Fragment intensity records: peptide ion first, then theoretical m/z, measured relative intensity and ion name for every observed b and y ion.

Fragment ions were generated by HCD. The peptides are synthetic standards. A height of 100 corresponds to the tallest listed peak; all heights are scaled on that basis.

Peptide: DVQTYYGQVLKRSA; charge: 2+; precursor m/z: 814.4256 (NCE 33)
215.103 52 b2
333.188 37 y3
343.161 55 b3
429.761 8 y8 2+
444.209 40 b4
461.283 33 y4
511.293 17 y9 2+
574.367 38 y5
592.825 17 y10 2+
607.272 4 b5
643.349 21 y11 2+
673.436 24 y6
707.378 21 y12 2+
726.386 3 b12 2+
756.912 8 y13 2+
769.902 1 b13 2+
770.336 3 b6
801.494 15 y7
858.516 100 y8
1021.579 100 y9
1184.642 55 y10
1285.690 47 y11
1413.749 7 y12

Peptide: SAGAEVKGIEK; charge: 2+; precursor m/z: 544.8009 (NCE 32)
147.113 26 y1
159.076 42 b2
216.098 41 b3
276.155 14 y2
287.135 14 b4
337.216 2 y6 2+
389.239 2 y3
401.737 6 y7 2+
416.178 10 b5
437.256 14 y8 2+
446.261 30 y4
465.766 100 y9 2+
501.285 43 y10 2+
515.246 6 b6
574.356 33 y5
673.424 37 y6
700.362 7 b8
802.467 44 y7
813.446 10 b9
873.504 14 y8
930.525 81 y9
942.489 10 b10
1001.563 3 y10

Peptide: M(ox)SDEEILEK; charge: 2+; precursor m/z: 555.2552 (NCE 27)
147.113 70 y1
235.075 68 b2
276.155 73 y2
350.102 20 b3
380.708 2 y6 2+
389.239 100 y3
438.221 2 y7 2+
479.144 13 b4
481.737 1 y8 2+
502.324 56 y4
608.187 19 b5
631.366 54 y5
721.271 14 b6
760.409 45 y6
834.355 6 b7
875.436 85 y7
962.468 59 y8

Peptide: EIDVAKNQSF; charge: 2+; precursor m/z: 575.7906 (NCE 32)
166.086 58 y1
243.134 46 b2
253.118 46 y2
358.161 46 b3
623.315 62 y5
694.352 100 y6
793.420 36 y7
908.447 80 y8

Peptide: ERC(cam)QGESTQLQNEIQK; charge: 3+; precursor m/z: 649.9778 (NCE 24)
147.113 31 y1
275.171 24 y2
286.151 4 b2
380.203 9 y6 2+
380.656 13 b6 2+
388.255 16 y3
424.172 7 b7 2+
436.745 22 y7 2+
446.182 4 b3
474.696 13 b8 2+
500.775 11 y8 2+
517.298 16 y4
538.725 47 b9 2+
551.299 9 y9 2+
574.240 13 b4
594.815 4 y10 2+
595.267 31 b10 2+
631.341 60 y5
659.296 11 b11 2+
716.318 4 b12 2+
759.400 98 y6
760.304 33 b6
780.839 22 b13 2+
837.381 7 b14 2+
847.336 24 b7
872.484 100 y7
901.410 11 b15 2+
948.384 24 b8
1000.542 29 y8
1076.443 36 b9
1101.590 7 y9
1188.622 4 y10
1189.527 11 b10